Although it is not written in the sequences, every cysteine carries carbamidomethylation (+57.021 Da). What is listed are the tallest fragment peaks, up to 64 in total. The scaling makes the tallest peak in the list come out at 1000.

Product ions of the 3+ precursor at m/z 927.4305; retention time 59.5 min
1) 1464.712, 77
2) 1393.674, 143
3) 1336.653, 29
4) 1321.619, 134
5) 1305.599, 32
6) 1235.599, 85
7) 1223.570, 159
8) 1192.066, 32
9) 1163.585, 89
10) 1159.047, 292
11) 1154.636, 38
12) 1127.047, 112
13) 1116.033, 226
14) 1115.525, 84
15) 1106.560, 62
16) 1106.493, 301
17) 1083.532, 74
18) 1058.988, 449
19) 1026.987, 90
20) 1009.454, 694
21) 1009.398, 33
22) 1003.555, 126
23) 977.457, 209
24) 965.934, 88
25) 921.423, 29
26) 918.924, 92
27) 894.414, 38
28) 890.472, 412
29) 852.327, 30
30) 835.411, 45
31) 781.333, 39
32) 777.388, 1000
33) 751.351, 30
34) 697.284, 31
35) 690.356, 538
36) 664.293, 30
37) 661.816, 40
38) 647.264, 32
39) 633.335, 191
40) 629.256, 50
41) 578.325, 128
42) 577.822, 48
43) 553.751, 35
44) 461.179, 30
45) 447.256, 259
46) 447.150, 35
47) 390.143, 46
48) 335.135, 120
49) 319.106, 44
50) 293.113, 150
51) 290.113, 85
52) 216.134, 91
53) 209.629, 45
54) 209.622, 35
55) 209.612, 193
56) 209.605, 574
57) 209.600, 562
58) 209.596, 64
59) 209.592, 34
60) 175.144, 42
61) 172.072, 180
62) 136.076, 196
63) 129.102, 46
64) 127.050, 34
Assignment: GNYESLVSM[+15.9949]DYAISKPDLMSQMER
Confidence: 90%
Elemental formula: C117H186N30O42S3 | Theoretical neutral mass: 2779.2503 Da | Precursor error: +7.0 ppm | Backbone bonds with an ion: 10 of 23 | Protein match: Zinc finger protein 777 (ZNF777, Q9ULD5) | Protein's organism: Homo sapiens | Residues whose order the peaks leave open: G1-N2, V7-S8, M9-I13, S14-K15, P16-D17, M19-R24
Fragment assignments: 136.076 (immonium Y), 172.072 (b2), 209.592 (y3-17^2), 335.135 (b3), 447.150 (b4-17), 553.751 (y9^2), 647.264 (b6-17), 664.293 (b6), 781.333 (y6), 894.414 (y7), 921.423 (parent-18^3), 965.934 (y16^2), 1026.987 (y18-64^2), 1058.988 (y18^2), 1083.532 (y19-64^2), 1106.493 (y9), 1115.525 (y19^2), 1127.047 (y20-64^2), 1159.047 (y20^2), 1223.570 (y21^2), 1321.619 (y11)

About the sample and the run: Source species: Homo sapiens. Conditions of this sample: strain: U2OS; material: cells; extract: SUMO-modified peptides enriched; method: Q Exactive HF, fractionated; fraction: fraction 4. The enzyme used for digestion was trypsin. Spectra were acquired by HCD fragmentation.